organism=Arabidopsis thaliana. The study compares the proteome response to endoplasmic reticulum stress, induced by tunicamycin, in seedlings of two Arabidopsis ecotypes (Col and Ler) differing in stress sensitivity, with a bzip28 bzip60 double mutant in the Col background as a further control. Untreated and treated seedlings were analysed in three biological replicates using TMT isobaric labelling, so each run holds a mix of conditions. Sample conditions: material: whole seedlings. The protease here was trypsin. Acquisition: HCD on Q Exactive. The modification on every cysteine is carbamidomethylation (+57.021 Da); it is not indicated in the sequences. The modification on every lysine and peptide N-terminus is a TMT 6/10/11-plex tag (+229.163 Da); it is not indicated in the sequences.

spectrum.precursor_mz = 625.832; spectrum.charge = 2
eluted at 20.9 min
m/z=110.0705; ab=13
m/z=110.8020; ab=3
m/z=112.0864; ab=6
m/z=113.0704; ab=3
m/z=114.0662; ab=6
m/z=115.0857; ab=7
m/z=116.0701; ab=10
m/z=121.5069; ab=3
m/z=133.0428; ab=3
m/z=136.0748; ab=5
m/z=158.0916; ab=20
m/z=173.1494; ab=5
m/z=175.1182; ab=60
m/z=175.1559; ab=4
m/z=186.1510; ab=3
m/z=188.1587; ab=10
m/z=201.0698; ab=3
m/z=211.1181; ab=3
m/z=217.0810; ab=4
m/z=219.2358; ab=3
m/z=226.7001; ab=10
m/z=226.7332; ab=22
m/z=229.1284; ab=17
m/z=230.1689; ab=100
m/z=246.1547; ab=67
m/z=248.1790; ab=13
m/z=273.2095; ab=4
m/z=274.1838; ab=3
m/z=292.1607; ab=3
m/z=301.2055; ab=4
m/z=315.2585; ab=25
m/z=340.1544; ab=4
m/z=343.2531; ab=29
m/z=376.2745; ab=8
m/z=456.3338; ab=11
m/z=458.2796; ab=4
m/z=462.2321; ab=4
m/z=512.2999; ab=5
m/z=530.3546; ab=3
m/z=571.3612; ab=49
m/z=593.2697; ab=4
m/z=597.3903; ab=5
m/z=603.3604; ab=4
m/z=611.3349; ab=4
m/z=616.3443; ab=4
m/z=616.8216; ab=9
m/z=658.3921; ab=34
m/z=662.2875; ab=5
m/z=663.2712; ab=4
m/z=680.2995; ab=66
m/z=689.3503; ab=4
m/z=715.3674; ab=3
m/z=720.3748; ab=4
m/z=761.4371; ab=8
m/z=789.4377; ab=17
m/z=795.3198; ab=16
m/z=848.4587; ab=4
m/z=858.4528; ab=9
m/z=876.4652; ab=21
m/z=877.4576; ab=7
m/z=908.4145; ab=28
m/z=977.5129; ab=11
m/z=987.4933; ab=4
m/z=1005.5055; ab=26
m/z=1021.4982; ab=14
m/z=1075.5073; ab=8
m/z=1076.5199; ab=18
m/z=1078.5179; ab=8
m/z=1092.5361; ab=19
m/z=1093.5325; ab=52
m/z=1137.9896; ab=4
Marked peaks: 112.0864 is imm. R-NH3, 158.0916 is y1-NH3, 175.1182 is y1, 217.0810 is int(SE), 229.1284 is y2-NH3, 230.1689 is whole tag, 246.1547 is y2, 315.2585 is a1, 343.2531 is b1, 456.3338 is b2, 462.2321 is y4, 571.3612 is b3, 593.2697 is y5, 616.8216 is precursor-H2O++, 658.3921 is b4, 662.2875 is y6-H2O, 663.2712 is y6-NH3, 680.2995 is y6, 761.4371 is a5, 789.4377 is b5, 795.3198 is y7, 848.4587 is a6, 858.4528 is b6-H2O, 876.4652 is b6, 877.4576 is b6 isotope, 908.4145 is y8, 977.5129 is a7, 987.4933 is b7-H2O, 1005.5055 is b7
Proposed sequence: LLDSMSEAR
How sure: confident
Chemical formula: C49[13C]4H92N13[15N]O18S
Monoisotopic mass: 1249.6539 Da
Share of listed intensity explained: 68%
Cleavages seen: 8 of 8
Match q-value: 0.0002
Residues whose order the peaks leave open: none